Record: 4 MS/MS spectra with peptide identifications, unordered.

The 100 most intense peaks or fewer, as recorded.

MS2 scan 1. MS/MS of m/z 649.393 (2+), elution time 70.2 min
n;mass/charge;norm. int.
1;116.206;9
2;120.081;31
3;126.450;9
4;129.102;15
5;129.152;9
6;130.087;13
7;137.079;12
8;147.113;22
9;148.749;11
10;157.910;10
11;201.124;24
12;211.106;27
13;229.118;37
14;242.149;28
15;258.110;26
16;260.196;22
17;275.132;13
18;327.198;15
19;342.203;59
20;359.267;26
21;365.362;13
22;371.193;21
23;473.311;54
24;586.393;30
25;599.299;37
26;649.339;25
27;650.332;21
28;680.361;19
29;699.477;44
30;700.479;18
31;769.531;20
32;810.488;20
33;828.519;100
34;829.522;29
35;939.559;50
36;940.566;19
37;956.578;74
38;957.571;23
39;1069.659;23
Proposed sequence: (fo)-TVLQELINVLK
Probability: 0.90
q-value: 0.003
Precursor neutral mass: 1296.771 Da
Residues whose order the peaks leave open: T1-V2
Peak identities:
  129.102 y_1-H2O
  130.087 y_1-NH3
  147.113 y_1
  201.124 a_2
  211.106 b_2-H2O
  229.118 b_2
  242.149 LQ internal
  258.110 QE internal
  260.196 y_2
  342.203 b_3
  359.267 y_3
  371.193 LQE internal
  473.311 y_4
  586.393 y_5
  599.299 b_5
  699.477 y_6
  700.479 y_6 M+1
  828.519 y_7
  829.522 y_7 M+1
  939.559 y_8-NH3
  940.566 y_8-NH3 M+1
  956.578 y_8
  1069.659 y_9

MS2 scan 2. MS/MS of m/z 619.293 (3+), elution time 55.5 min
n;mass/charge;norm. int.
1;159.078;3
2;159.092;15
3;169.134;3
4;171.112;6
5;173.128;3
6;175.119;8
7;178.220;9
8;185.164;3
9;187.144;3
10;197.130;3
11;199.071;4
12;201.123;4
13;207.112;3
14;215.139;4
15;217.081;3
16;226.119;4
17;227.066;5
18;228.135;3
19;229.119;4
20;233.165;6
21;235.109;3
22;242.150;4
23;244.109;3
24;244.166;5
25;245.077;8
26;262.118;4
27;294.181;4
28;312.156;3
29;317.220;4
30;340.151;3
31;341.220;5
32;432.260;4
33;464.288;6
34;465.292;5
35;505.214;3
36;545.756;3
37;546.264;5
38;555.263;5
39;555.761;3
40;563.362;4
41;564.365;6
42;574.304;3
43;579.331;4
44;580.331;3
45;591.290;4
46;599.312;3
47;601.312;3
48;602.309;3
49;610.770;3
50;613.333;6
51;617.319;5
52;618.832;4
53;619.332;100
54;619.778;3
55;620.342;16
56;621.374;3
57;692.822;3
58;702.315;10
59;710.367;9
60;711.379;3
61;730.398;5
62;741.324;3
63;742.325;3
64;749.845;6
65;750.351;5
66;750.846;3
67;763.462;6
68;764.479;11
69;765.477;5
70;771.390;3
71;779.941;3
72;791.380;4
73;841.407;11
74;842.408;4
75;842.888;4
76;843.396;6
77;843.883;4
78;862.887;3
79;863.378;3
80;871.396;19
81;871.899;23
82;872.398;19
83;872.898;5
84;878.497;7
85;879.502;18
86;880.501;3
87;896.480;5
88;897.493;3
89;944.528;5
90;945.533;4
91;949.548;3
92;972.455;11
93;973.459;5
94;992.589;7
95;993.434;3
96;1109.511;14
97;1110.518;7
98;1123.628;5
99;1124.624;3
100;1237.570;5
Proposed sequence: IGWNFQHMMMFSGLR at M+1
Probability: 0.99
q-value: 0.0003
Precursor neutral mass: 1854.857 Da (M+1 peak)
Residues whose order the peaks leave open: S12-L14
Peak identities:
  159.092 Imm-W
  171.112 b_2
  175.119 y_1
  432.260 y_4
  546.264 y_9-H2O^2
  555.263 y_9^2
  555.761 y_9^2 M+1
  579.331 y_5
  580.331 y_5 M+1
  610.770 y_10-NH3^2
  692.822 y_11^2
  710.367 y_6
  741.324 y_12-NH3^2
  749.845 y_12^2
  750.351 y_12^2 M+1
  750.846 y_12^2 M+2
  841.407 y_7
  842.408 y_7 M+1
  842.888 y_13^2
  843.396 y_13^2 M+1
  862.887 y_14-NH3^2
  871.396 y_14^2
  871.899 y_14^2 M+1
  872.398 y_14^2 M+2
  872.898 y_14^2 M+3
  972.455 y_8
  973.459 y_8 M+1
  1109.511 y_9
  1110.518 y_9 M+1
  1237.570 y_10

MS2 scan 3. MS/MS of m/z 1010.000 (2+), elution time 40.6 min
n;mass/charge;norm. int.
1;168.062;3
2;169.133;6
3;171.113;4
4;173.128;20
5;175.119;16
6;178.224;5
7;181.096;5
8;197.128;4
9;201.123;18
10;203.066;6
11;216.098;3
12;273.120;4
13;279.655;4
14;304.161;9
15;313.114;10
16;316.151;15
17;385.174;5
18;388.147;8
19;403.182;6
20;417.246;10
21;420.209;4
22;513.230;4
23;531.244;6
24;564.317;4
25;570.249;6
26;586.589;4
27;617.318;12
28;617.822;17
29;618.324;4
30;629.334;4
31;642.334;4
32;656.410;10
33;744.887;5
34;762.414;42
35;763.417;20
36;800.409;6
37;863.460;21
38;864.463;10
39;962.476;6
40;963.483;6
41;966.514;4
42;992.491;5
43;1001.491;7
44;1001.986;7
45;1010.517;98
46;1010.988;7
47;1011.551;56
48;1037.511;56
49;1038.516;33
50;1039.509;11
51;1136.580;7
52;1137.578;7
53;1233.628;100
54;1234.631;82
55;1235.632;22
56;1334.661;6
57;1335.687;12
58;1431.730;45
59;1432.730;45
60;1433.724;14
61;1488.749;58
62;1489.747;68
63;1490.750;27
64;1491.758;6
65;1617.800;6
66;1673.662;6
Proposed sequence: TVDSQGPTPVC(pam)TPTFLER
Probability: 0.90
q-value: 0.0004
Precursor neutral mass: 2017.985 Da
Residues whose order the peaks leave open: T1-V2, P7-T8, P13-T14
Peak identities:
  169.133 PV-CO internal
  173.128 a_2
  175.119 y_1
  197.128 PV internal
  201.123 b_2
  203.066 DS internal
  216.098 SQ internal
  273.120 SQG internal
  304.161 y_2
  316.151 b_3
  385.174 b_4-H2O
  388.147 DSQG internal
  403.182 b_4
  417.246 y_3
  513.230 b_5-H2O
  531.244 b_5
  564.317 y_4
  570.249 b_6-H2O
  617.318 y_10^2
  617.822 y_10^2 M+1
  618.324 y_10^2 M+2
  744.887 y_13^2
  762.414 y_6
  763.417 y_6 M+1
  863.460 y_7
  864.463 y_7 M+1
  1001.491 precursor-NH3^2
  1001.986 precursor-NH3^2 M+1
  1037.511 y_8
  1038.516 y_8 M+1
  1136.580 y_9
  1137.578 y_9 M+1
  1233.628 y_10
  1234.631 y_10 M+1
  1235.632 y_10 M+2
  1431.730 y_12
  1432.730 y_12 M+1
  1433.724 y_12 M+2
  1488.749 y_13
  1489.747 y_13 M+1
  1490.750 y_13 M+2
  1491.758 y_13 M+3

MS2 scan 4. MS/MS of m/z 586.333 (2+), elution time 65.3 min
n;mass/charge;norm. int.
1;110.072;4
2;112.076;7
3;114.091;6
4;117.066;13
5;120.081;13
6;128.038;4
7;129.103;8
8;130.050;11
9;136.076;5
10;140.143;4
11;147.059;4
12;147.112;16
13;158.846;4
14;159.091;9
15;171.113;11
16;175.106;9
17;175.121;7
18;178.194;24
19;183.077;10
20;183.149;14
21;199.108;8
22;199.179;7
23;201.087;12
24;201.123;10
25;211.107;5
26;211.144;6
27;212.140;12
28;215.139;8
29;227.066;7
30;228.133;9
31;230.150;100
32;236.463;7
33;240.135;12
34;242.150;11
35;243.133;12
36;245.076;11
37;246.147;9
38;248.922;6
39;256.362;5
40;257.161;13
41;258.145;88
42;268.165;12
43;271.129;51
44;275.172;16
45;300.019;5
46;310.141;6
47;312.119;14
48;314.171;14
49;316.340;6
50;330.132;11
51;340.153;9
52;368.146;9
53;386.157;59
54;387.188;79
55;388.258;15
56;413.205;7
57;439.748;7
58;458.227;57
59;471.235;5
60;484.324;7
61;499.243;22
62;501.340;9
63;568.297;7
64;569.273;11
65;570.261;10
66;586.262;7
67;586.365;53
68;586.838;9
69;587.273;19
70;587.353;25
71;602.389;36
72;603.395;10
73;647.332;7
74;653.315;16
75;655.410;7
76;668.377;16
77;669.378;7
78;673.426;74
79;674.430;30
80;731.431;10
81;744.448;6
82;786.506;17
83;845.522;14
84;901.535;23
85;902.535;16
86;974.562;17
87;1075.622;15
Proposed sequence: (fo)-LEDLATLIQK
Probability: 0.85
Other candidates: something unlisted [0.15]
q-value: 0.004
Precursor neutral mass: 1170.651 Da
Residues whose order the peaks leave open: L1-E2
Peak identities:
  114.091 a_1
  129.103 y_1-H2O
  147.112 y_1
  243.133 a_2
  257.161 y_2-H2O
  258.145 y_2-NH3
  271.129 b_2
  275.172 y_2
  368.146 b_3-H2O
  386.157 b_3
  388.258 y_3
  499.243 b_4
  501.340 y_4
  602.389 y_5
  603.395 y_5 M+1
  653.315 b_6-H2O
  655.410 y_6-H2O
  673.426 y_6
  674.430 y_6 M+1
  786.506 y_7
  901.535 y_8
  902.535 y_8 M+1

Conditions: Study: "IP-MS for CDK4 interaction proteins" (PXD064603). Sample: Homo sapiens. Flag immunoprecipitation-mass spectrometry was used to find proteins that interact with CDK4, seeking deubiquitinases that control CDK4 stability. HEK-293T cells were transfected with Flag-tagged CDK4 or an empty Flag vector and the anti-Flag pull-downs were compared. The sample: strain: HEK-293T; material: cells; genotype: Flag empty vector; treatment: anti-Flag immunoprecipitation; time: 48 h after transfection; extract: Flag M2-agarose pull-down, SDS-PAGE. Protease: trypsin. Peptides were fragmented with HCD and the spectra were recorded on Orbitrap Fusion Lumos.